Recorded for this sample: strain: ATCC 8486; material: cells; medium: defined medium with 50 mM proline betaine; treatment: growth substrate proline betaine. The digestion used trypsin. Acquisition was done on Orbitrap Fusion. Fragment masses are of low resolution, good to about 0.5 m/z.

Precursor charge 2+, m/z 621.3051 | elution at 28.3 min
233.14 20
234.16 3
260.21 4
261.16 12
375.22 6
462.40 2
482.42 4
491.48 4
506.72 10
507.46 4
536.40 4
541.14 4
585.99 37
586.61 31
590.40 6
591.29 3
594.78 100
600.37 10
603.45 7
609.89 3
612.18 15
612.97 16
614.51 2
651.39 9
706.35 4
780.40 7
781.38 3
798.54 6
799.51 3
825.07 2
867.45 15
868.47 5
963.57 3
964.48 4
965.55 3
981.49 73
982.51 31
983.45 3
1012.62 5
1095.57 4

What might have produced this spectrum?
FINSEDFEIK
Reliability: 0.99

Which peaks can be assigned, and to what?
233.14 -> a2; 260.21 -> y2; 261.16 -> b2; 375.22 -> b3; 462.40 -> b4; 491.48 -> y8++; 536.40 -> y4; 591.29 -> b5; 612.18 -> parent-H2O++; 651.39 -> y5; 706.35 -> b6; 780.40 -> y6; 781.38 -> y6 M+1; 867.45 -> y7; 868.47 -> y7 M+1; 963.57 -> y8-H2O; 981.49 -> y8; 1095.57 -> b9